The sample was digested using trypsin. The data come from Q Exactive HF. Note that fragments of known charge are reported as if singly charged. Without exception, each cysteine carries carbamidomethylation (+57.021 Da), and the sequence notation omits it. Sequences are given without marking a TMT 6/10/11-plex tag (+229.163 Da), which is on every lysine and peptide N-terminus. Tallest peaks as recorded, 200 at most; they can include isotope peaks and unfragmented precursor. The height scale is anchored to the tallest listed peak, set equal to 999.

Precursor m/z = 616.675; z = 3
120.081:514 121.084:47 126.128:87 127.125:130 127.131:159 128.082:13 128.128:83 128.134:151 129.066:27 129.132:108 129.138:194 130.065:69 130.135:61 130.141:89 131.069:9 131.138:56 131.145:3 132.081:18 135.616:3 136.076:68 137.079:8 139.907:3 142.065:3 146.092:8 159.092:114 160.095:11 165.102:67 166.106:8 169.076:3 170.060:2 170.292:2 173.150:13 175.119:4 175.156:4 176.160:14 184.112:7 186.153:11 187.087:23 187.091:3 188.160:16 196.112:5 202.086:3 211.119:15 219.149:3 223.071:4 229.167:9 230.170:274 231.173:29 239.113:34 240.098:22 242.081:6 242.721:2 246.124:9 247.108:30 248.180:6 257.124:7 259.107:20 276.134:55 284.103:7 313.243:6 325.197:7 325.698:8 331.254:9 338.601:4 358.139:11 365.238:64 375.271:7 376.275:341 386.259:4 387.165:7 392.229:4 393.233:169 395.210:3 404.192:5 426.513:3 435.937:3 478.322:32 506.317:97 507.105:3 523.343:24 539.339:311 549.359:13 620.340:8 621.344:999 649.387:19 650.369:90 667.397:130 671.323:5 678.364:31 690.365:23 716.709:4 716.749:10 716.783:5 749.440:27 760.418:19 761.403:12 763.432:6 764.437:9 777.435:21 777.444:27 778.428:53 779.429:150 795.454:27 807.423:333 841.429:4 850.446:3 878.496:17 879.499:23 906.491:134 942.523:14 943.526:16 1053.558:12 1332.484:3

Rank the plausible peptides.
YVDWIFQQYK [0.99]

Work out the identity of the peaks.
120.081 immonium F
121.084 immonium F M+1
126.128 tag reporter
127.125 tag reporter
127.131 tag reporter
128.128 tag reporter
128.134 tag reporter
129.132 tag reporter
129.138 tag reporter
130.135 tag reporter
130.141 tag reporter
131.138 tag reporter
131.145 tag reporter
136.076 immonium Y
137.079 immonium Y M+1
159.092 immonium W
160.095 immonium W M+1
230.170 intact tag
231.173 intact tag M+1
257.124 int. QQ
276.134 int. FQ
365.238 a1
376.275 y1
393.233 b1
404.192 int. FQQ
539.339 y2
621.344 y7²⁺
649.387 y3-H2O
650.369 y3-NH3
667.397 y3
777.444 y4-H2O
778.428 y4-NH3
795.454 y4
878.496 a5
906.491 b5
942.523 y5
943.526 y5 M+1
1053.558 b6

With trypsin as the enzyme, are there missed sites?
No site was missed.

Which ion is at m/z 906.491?
Ion b5 is the peak at m/z 906.491: the first 5 residues (YVDWI), charge 1+.

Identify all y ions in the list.
y1, y2, y3, y4, y5 and y7.

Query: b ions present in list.
b1, b5 and b6.